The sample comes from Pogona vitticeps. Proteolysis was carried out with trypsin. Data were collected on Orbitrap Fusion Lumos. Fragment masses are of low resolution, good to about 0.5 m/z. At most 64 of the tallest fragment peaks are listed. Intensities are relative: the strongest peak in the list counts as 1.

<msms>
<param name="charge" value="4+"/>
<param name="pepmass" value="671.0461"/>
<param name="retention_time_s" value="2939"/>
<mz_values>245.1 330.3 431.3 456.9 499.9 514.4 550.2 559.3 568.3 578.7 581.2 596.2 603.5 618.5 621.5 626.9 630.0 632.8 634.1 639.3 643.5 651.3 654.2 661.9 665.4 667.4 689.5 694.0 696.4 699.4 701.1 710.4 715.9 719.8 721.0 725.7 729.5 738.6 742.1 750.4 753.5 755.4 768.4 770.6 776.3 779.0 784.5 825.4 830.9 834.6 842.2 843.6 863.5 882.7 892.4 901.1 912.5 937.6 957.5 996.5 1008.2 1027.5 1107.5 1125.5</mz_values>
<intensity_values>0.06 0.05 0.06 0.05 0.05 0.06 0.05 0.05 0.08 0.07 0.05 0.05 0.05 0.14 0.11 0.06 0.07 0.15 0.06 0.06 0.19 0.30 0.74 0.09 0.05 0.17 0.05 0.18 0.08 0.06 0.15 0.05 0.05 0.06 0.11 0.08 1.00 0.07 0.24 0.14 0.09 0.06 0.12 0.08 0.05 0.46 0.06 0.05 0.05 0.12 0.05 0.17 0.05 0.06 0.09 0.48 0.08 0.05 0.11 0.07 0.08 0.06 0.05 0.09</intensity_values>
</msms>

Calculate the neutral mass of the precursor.
The value is 2680.155 Da, the product of (m/z − 1.00728) and 4.

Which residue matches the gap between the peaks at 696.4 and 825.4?
The spacing of 129.0 matches glutamate (E), whose residue mass is 129.0.

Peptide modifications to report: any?
Yes, specifically oxidation on M2.

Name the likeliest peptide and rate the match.
#1 SM[Oxidation]EGFVTLDEVGDEEDSEHQKQR, probability 0.99

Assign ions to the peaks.
431.3 y3 | 456.9 y7^2+ | 550.2 b5-H2O | 559.3 y4 | 568.3 b5 | 643.5 y10^2+ | 667.4 b6 | 696.4 y5 | 701.1 y11^2+ | 729.5 y12^2+ | 750.4 b7-H2O | 768.4 b7 | 779.0 y13^2+ | 825.4 y6 | 834.6 y14-H2O^2+ | 843.6 y14^2+ | 863.5 b8-H2O | 892.4 y15-NH3^2+ or y15-H2O^2+ | 901.1 y15^2+ | 912.5 y7 | 957.5 y16^2+ | 996.5 b9 | 1008.2 y17^2+ | 1027.5 y8 | 1107.5 b10-H2O | 1125.5 b10

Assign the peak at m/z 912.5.
The identity of the m/z 912.5 peak is y7: the last 7 residues (SEHQKQR), charge 1+.

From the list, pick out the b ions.
b5, b6, b7, b9 and b10.

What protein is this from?
Matrin-3 isoform X1 (MATR3, A0A6J0T8A5), residues 719 to 741.